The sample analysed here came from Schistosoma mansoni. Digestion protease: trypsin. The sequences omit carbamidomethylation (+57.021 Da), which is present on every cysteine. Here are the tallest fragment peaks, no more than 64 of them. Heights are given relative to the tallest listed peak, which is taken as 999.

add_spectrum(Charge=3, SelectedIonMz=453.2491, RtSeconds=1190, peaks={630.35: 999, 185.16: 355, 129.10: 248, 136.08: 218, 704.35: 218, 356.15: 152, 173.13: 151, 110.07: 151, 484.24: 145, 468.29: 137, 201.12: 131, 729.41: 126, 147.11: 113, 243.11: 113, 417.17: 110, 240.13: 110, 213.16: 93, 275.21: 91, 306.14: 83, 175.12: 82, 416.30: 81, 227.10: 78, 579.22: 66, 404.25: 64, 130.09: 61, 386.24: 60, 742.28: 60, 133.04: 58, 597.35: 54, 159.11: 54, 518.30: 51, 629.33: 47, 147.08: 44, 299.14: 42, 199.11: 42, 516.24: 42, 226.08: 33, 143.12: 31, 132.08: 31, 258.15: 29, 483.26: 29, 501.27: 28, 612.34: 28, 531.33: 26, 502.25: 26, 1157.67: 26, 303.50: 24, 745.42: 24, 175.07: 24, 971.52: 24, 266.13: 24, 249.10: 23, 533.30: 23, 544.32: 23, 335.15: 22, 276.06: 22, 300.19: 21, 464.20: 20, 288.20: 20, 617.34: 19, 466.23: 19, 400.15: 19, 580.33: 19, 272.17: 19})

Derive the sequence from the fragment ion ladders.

The precursor has m/z 453.2491 and charge 3+, which gives a neutral mass of 1356.725 Da.

y ions in order from the C-terminus, measured from water plus a proton (19.018):
y1 147.11: +128.09 = K
y2 275.21: +128.10 = K
y3 404.25: +129.04 = E
y4 533.30: +129.05 = E
y5 630.35: +97.05 = P
y6 729.41: +99.06 = V
y8 971.52: +242.11 = a mass that would fit E + L/I, or N + Q
From the last y ion to the intact peptide (MH+): 386.21 = unidentified residues

b series (read from the N-terminus; start 1.007, a proton):
b2 213.16: +212.15 = a mass that would fit L/I + V
b3 300.19: +87.03 = S
b5 501.27: +201.08 = a mass that would fit N + S
b6 629.33: +128.06 = Q

b 300.19 plus y 971.52 differs from the neutral mass plus two protons by 87.03 = S
b 501.27 plus y 971.52 differs from the neutral mass plus two protons by 114.05 = N

Sequence with mass gaps: <gap 212.15>SSNQVPEEKK.

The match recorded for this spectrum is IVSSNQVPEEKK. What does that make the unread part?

Gap 212.15 -> IV (212.152)
Total: 1356.725 Da calculated, 1356.725 Da from the precursor.

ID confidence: 0.99
Ion assignments: y1-H2O (129.10), y1-NH3 (130.09), internal-SS-CO (147.08), y1 (147.11), internal-SS (175.07), a2 (185.16), internal-PE-CO (199.11), b2 (213.16), internal-PE (227.10), internal-NQ (243.11), y4-H2O++ (258.15), y2 (275.21), b3 (300.19), internal-PEE (356.15), y3-H2O (386.24), y3 (404.25), internal-SSNQ (417.17), b5-H2O (483.26), b5-NH3 (484.24), b5 (501.27), y4 (533.30), y5-H2O (612.34), b6 (629.33), y5 (630.35), y6 (729.41), y8 (971.52)